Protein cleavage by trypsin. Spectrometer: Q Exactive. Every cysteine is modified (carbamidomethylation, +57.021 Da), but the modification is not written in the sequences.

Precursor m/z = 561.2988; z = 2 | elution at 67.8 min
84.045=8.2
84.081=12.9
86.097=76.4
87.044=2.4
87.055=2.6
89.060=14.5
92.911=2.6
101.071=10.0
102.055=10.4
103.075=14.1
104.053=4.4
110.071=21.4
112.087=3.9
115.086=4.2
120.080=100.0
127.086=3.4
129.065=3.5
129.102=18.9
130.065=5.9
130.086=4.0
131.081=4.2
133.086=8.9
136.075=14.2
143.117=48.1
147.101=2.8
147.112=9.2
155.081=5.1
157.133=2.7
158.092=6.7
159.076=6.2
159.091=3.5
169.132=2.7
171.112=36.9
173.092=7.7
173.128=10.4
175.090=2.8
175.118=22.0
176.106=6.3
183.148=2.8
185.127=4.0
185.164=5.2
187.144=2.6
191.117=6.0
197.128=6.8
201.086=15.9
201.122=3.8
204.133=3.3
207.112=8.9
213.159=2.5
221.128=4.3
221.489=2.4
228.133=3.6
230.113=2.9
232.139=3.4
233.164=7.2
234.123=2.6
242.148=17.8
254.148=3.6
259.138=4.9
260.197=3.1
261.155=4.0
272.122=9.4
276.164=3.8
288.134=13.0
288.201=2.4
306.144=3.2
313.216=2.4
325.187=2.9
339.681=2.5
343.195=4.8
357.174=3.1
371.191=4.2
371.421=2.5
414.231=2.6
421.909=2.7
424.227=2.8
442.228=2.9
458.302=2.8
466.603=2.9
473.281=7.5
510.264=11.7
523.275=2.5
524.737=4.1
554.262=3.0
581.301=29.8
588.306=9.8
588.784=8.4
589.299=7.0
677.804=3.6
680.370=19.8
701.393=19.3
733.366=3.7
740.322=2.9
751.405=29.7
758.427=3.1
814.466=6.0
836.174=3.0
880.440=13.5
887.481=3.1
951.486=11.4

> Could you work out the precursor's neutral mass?
1120.583 Da = 2 × (m/z − 1.00728).

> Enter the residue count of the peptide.
The peptide has 11 residues.

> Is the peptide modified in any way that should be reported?
No modification to report.

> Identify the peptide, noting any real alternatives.
GLAEAVASFTR
Conf.: 99%
Other possibilities: none

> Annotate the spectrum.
{"175.118": "y1", "276.164": "y2", "510.264": "y4", "581.301": "y5", "680.370": "y6", "751.405": "y7", "880.440": "y8", "951.486": "y9", "171.112": "b2", "242.148": "b3", "371.191": "b4", "442.228": "b5", "158.092": "y1-NH3", "259.138": "y2-NH3", "143.117": "a2", "343.195": "a4", "414.231": "a5", "157.133": "internal LA-CO", "173.092": "internal AE-CO", "185.127": "internal LA", "201.086": "internal AE", "272.122": "internal AEA", "84.045": "imm(E-H2O)", "86.097": "imm(L/I)", "102.055": "imm(E)", "112.087": "imm(R-NH3)", "120.080": "imm(F)"}
Probably mixed in: ASFLLDQLGR (2+), giving b2 159.076, y2 232.139, b3 306.144, y4 473.281, y5 588.306, y6 701.393